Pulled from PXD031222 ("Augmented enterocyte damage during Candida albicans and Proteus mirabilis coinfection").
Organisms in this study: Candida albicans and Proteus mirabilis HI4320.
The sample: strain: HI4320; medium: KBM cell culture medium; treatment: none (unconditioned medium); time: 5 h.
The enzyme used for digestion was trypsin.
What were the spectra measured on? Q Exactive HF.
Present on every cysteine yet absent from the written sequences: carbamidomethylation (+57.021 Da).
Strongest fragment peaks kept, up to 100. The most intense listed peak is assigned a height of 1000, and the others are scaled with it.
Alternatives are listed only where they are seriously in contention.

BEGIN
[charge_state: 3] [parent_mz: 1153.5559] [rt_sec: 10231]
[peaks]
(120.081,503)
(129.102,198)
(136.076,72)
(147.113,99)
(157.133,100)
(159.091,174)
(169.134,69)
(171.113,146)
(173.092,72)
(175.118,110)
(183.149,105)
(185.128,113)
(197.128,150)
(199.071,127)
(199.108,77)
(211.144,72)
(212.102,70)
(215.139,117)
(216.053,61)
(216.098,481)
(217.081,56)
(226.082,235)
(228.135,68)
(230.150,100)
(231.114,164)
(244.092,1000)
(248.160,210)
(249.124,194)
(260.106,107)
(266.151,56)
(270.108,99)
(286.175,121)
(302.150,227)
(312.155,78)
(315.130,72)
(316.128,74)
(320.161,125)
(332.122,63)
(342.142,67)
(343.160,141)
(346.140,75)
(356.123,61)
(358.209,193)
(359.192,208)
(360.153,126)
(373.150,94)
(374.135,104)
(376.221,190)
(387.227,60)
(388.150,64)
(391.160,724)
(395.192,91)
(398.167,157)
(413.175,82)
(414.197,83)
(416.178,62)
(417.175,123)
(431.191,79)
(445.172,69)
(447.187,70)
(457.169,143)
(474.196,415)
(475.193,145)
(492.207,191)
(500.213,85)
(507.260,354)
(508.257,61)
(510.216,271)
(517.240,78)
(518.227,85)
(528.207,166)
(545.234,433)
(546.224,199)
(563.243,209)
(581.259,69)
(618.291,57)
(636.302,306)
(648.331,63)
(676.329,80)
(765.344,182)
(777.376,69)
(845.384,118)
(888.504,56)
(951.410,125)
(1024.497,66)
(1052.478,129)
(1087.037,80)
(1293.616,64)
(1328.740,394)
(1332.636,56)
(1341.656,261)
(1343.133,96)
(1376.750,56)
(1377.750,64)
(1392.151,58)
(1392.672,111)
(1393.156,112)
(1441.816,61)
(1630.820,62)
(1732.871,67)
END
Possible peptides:
1. NEFTAITPPAEDAPRPIASLWETWEEMQTK (secure)
Formula: C155H232N38O50S
Calculated mass: 3457.6500 Da
Precursor mass error: -1.2 ppm
Matched intensity: 71%
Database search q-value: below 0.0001
Protein: Biosynthetic arginine decarboxylase (speA, B4F1A4)
Residues whose order the peaks leave open: N1-E2, P8-D12, A13-E22, T23-W24
Peak annotations: 244.092: b2; 391.160: b3; 120.081: imm F; 216.098: a2; 545.234: b5-H2O; 474.196: b4-H2O; 507.260: y4; 636.302: y5; 510.216: PPAED internal; 1341.656: y23^2; 226.082: b2-H2O; 302.150: FTA-H2O internal; 248.160: y2; 563.243: b5; 359.192: y3-NH3; 546.224: b5-NH3; 129.102: y1-H2O; 249.124: FT internal; 358.209: y3-H2O; 492.207: b4; 376.221: y3; 765.344: y6; 159.091: imm W; 231.114: FT-H2O internal; 197.128: IT-H2O internal; 171.113: TP-CO internal; 1052.478: y8; 320.161: FTA internal; 417.175: WET internal; 286.175: TAI internal; 215.139: IT internal; 185.128: AI internal; 260.106: MQ internal; 183.149: PI-CO internal; 374.135: b3-NH3; 230.150: y2-H2O; 157.133: AI-CO internal; 147.113: y1; 373.150: b3-H2O; 395.192: PPAE internal; 518.227: y8-NH3^2; 676.329: b6; 1087.037: y18^2; 199.108: TP internal; 316.128: WE internal; 173.092: TA internal; 211.144: PI internal; 777.376: b7; 581.259: PPAEDA internal; 445.172: WEE internal; 1024.497: b10-H2O; 648.331: a6; 618.291: y5-H2O; 266.151: PPA internal; 1332.636: y23-H2O^2